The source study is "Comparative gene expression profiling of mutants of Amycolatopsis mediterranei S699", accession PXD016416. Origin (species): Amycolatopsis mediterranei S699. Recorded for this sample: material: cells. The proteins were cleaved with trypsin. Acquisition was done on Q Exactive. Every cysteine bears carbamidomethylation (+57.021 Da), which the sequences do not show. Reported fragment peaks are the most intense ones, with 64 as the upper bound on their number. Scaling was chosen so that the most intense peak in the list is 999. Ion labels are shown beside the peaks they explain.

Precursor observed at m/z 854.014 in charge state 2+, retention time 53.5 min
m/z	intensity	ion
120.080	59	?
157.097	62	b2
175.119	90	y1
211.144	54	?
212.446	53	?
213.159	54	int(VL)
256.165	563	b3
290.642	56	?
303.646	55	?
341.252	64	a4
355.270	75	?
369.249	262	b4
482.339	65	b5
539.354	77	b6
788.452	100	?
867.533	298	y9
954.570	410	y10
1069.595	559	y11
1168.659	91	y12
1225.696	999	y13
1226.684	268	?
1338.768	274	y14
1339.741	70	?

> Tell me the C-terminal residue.
Arginine (R)

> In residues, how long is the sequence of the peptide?
18 residues in total.

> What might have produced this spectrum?
GVVLLGVDSPVIAAAVAR, secure, 99%

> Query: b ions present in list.
b2, b3, b4, b5 and b6.